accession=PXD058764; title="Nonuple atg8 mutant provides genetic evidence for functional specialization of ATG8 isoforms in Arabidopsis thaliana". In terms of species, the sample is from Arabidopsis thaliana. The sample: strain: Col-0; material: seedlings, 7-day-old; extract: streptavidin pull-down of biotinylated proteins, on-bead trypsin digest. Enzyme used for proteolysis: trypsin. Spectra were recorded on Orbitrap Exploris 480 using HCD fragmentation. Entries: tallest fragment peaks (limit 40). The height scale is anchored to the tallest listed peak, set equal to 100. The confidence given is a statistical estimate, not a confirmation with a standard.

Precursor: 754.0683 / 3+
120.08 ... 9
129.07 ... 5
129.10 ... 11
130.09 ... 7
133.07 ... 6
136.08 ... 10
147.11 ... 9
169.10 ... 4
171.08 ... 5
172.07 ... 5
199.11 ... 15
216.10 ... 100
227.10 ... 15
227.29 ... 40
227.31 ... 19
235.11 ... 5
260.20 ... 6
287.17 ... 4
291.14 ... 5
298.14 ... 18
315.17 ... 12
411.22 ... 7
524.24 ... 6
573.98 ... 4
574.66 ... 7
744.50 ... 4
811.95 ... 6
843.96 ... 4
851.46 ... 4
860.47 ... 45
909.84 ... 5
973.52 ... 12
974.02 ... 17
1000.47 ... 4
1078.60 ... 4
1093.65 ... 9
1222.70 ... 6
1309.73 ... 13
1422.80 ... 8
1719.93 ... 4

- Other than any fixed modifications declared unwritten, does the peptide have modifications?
  No.

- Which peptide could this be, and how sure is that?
  #1 TNVPEPAELSEFMAKVSGLLK (99%)

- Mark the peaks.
  immonium F at 120.08; y1-H2O at 129.10; y1-NH3 at 130.09; y1 at 147.11; internal PA at 169.10; internal PE-CO at 199.11; b2 at 216.10; internal PE at 227.10; y2 at 260.20; a3 at 287.17; b3-NH3 at 298.14; b3 at 315.17; internal PAEL at 411.22; b5-NH3 at 524.24; y7 at 744.50; y15++ at 811.95; y16++ at 860.47; y18++ at 973.52; y18++ isotope at 974.02; y10 at 1093.65; y11 at 1222.70; y12 at 1309.73; y13 at 1422.80; y16 at 1719.93